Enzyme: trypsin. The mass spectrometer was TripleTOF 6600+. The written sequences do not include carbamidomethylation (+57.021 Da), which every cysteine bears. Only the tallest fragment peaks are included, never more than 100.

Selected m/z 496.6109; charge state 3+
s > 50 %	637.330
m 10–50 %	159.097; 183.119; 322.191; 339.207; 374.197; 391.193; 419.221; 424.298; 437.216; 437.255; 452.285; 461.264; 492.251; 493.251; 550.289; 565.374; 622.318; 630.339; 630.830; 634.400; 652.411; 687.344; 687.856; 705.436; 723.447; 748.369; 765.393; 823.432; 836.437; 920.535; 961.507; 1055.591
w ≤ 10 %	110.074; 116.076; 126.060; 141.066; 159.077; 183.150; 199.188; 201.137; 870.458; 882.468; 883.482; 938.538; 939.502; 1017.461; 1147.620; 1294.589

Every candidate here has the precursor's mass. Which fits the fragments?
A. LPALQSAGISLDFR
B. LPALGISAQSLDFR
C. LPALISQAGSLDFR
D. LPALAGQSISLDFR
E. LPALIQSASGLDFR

Answer: B
The matched b and y ions number 5 for A, 11 for B, 7 for C, 6 for D and 6 for E.

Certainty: good, 95%
Ions assigned: 322.191 (y2) | 437.216 (y3) | 550.289 (y4) | 637.330 (y5) | 765.393 (y6) | 836.437 (y7) | 452.285 (b5) | 565.374 (b6) | 652.411 (b7) | 723.447 (b8) | 938.538 (b10) | 748.369 (y6-17) | 374.197 (y6-18^2) | 630.339 (y12-18^2) | 630.830 (y12-17^2) | 634.400 (b7-18) | 705.436 (b8-18) | 920.535 (b10-18) | 183.150 (a2) | 141.066 (int(SA-18)) | 159.077 (int(SA)) | 339.207 (int(PALG))